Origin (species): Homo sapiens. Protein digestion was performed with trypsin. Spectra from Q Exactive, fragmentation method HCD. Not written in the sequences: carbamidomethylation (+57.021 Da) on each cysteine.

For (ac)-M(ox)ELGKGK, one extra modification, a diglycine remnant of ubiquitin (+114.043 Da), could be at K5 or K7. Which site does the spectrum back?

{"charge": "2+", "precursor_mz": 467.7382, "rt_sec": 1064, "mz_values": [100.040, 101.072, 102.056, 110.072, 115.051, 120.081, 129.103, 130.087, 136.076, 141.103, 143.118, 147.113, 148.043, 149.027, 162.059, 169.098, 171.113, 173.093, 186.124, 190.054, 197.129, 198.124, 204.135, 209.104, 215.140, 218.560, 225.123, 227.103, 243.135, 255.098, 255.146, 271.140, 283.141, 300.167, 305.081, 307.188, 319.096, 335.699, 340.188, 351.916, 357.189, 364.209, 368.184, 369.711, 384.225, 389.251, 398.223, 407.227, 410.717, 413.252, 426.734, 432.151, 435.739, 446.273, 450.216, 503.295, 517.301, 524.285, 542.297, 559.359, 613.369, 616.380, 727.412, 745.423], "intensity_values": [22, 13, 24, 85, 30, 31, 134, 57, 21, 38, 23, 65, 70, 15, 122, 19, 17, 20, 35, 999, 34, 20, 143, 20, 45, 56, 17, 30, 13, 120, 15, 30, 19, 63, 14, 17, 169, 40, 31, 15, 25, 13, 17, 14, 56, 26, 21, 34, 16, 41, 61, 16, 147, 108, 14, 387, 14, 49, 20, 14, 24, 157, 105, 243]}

Ion evidence (y_1 at 147.113 and y_2 at 204.135) fits K5, not K7. The modification is assigned to K5: (ac)-M(ox)ELGK(gg)GK.

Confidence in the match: 0.99
Fragment matches: immonium E at 102.056, y_1-H2O at 129.103, y_1-NH3 at 130.087, internal-LG-CO at 143.118, y_1 at 147.113, a_1 at 162.059, internal-LG at 171.113, y_2-H2O at 186.124, b_1 at 190.054, y_2 at 204.135, internal-EL-CO at 215.140, internal-EL-H2O at 225.123, internal-EL at 243.135, b_2-CH4SO at 255.098, internal-GK(gg) at 300.167, b_2 at 319.096, internal-GK(gg)G at 357.189, y_6-H2O^2 at 364.209, b_3-CH4SO at 368.184, internal-LGK(gg) at 413.252, parent-CH4SO^2 at 435.739, y_3 at 446.273, y_4 at 503.295, internal-ELGK(gg) at 542.297, y_5 at 616.380, y_6-H2O at 727.412, y_6 at 745.423